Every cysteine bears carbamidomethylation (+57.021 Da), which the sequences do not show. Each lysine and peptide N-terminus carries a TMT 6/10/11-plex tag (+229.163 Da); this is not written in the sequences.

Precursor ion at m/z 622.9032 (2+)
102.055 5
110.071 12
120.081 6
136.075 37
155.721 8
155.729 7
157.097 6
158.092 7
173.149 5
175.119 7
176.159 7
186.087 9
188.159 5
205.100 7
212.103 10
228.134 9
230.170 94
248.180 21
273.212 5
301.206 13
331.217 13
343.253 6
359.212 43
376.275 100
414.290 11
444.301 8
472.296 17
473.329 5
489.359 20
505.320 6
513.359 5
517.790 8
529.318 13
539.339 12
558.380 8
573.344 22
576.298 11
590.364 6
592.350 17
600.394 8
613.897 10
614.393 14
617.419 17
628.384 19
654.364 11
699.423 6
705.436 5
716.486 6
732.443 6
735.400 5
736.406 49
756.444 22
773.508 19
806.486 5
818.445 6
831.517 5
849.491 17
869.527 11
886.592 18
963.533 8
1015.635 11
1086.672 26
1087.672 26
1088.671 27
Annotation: 376.275 = y1; 230.170 = cleaved tag; 359.212 = b1; 756.444 = b5; 489.359 = y2; 773.508 = y5; 628.384 = b4; 886.592 = y6; 617.419 = y3; 472.296 = b2; 614.393 = precursor-17^2; 529.318 = b3; 331.217 = a1; 869.527 = b6; 613.897 = precursor-18^2; 600.394 = y3-17; 444.301 = a2; 716.486 = y4; 102.055 = Imm-E
Leading candidate: ELGVQIK - 99%
Mods: only the fixed ones; Molecular formula: C51[13C]8H103N11[15N]2O15; Monoisotopic mass: 1243.7906 Da; Backbone bonds with an ion: 6 of 6; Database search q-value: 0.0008; From protein: Translation initiation factor IF-2 (infB, A0A6P1ZGM7); Protein positions: 25-31

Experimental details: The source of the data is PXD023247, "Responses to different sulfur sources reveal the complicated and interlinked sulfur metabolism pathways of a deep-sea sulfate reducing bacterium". Taxonomy: Oceanidesulfovibrio marinus. Recorded for this sample: run type: fraction series; strain: CS1; material: cells. Peptides were produced with trypsin as the protease. Peptides were fragmented with HCD and the spectra were recorded on Q Exactive Plus.